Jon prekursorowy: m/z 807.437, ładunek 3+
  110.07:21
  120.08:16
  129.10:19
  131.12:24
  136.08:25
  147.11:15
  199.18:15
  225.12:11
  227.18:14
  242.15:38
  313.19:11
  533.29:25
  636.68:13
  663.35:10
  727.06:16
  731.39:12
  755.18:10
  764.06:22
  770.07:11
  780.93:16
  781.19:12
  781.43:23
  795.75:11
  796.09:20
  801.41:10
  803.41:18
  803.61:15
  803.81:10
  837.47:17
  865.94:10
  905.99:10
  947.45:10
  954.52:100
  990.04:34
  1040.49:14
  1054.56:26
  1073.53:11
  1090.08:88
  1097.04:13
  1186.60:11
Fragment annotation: 110.07 [imm H] | 120.08 [imm F] | 225.12 [b(2)-NH3] | 242.15 [b(2)] | 313.19 [b(3)] | 533.29 [y(4)] | 727.06 [y(20)+++] | 731.39 [y(13)++] | 780.93 [y(14)++] | 781.43 [y(14)++ M+1] | 837.47 [y(15)++] | 905.99 [y(16)++] | 954.52 [y(17)++] | 990.04 [y(18)++] | 1054.56 [y(19)++] | 1090.08 [y(20)++]
Best candidate: LQAEAPHIVVGTPGRVFDMLNR (90%)
PTMs: none; Explained intensity: 58%; Backbone bonds with an ion: 9 of 21; From protein: Eukaryotic initiation factor 4A-II (Eif4a2, P10630); Location: 148-169; Organism: Mus musculus; Measured neutral mass: 2419.289 Da; Order not fixed by the main ion series: L1-Q2, V10-D18, M19-R22

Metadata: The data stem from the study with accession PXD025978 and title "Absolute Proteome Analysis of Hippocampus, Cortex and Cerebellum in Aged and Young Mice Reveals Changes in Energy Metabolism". Source organism: Mus musculus. The sample: strain: C57BL/10J; extract: SDS lysate, MED FASP LysC and trypsin digest. The protease used was trypsin. The instrument in this experiment was Q Exactive HF; ions were fragmented by HCD.